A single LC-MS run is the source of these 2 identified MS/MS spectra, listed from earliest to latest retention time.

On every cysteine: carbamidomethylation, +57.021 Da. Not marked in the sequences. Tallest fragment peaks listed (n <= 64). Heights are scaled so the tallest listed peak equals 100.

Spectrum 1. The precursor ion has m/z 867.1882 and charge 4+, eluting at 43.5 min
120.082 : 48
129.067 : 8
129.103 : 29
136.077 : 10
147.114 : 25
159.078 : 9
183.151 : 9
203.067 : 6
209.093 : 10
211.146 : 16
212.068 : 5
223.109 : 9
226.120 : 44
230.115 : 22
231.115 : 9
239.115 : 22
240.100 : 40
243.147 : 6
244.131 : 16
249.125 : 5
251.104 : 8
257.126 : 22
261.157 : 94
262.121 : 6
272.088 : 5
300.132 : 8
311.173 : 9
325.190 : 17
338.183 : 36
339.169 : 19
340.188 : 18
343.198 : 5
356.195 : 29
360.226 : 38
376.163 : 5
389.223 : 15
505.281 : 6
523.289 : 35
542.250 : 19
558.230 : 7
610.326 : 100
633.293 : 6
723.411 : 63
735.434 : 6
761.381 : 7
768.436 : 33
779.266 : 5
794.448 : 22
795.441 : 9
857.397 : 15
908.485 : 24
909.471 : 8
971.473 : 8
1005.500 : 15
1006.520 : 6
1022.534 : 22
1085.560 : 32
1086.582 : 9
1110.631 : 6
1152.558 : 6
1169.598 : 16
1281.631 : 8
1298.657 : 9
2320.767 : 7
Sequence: QQVPYKEDKPQVPLESDSVEFNNAISYVNK, strong, 90%
PTMs: none | Cleavages seen: 13 of 29 | Taxon: Homo sapiens
Peak assignments: y5+ = 610.326, y2+ = 261.157, y6+ = 723.411, imm F = 120.082, internal-PQ = 226.120, b2-NH3+ = 240.100, y3+ = 360.226, b3-H2O+ = 338.183, y4+ = 523.289, y1-H2O+ = 129.103, b3+ = 356.195, y1+ = 147.114, y8+ = 908.485, b2+ = 257.126, y9+ = 1022.534, b2-H2O+ = 239.115, y7+ = 794.448, b3-NH3+ = 339.169, internal-PLESD = 542.250, internal-PLE = 340.188, internal-QVP = 325.190, internal-PL = 211.146, y10+ = 1169.598, y2-NH3+ = 244.131, y9-NH3+ = 1005.500, internal-PYK = 389.223, imm Y = 136.077, internal-PL-CO = 183.151, y11+ = 1298.657, internal-SY-CO = 223.109, y11-NH3+ = 1281.631, internal-SY = 251.104, internal-NNA = 300.132, internal-FN = 262.121, y10-NH3+ = 1152.558, y4-H2O+ = 505.281, y2-H2O+ = 243.147, internal-SD = 203.067, internal-PYKED = 633.293, internal-FNN = 376.163, y3-NH3+ = 343.198

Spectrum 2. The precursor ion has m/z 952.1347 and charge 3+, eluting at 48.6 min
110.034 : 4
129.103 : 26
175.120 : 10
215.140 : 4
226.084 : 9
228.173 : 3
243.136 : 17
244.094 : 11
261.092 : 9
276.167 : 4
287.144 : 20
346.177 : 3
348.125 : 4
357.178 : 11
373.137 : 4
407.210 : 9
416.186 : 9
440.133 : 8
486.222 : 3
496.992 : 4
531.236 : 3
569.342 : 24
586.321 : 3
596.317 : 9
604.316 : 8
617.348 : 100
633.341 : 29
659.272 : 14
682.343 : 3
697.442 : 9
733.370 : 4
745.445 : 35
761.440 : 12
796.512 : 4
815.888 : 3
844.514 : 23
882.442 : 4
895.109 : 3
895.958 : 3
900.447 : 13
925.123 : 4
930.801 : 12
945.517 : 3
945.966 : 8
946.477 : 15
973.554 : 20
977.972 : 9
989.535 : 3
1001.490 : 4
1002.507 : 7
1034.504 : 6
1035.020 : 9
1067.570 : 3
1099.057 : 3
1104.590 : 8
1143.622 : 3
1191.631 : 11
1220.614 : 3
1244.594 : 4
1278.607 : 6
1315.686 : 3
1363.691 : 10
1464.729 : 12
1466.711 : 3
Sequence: [Acetyl]-MIENEKLTM[Oxidation]ELTGDSMEVKPIMTR, very strong, 99%
PTMs: acetylation on the N-terminus and oxidation on M9 | Cleavages seen: 17 of 23 | Taxon: Homo sapiens
Peak assignments: y5+ = 617.348, y6+ = 745.445, y7+ = 844.514, y8+ = 973.554, b2+ = 287.144, internal-IE = 243.136, b5+ = 659.272, b7+ = 900.447, prec-CH4SO+++ = 930.801, y13+ = 1464.729, internal-EN = 244.094, internal-IEN = 357.178, y10+ = 1191.631, y12+ = 1363.691, y1+ = 175.120, b3+ = 416.186, y17++ = 977.972, internal-ME = 261.092, y10++ = 596.317, y3+ = 407.210, internal-EN-H2O = 226.084, y9+ = 1104.590, y18++ = 1034.504, y2+ = 276.167, internal-SME = 348.125, internal-ENE = 373.137, b8+ = 1001.490, internal-LT = 215.140, b7-H2O+ = 882.442, y12++ = 682.343, internal-VK = 228.173, internal-IENE = 486.222

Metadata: The sample material stems from Homo sapiens. Proteolysis: trypsin. Frag. method: HCD.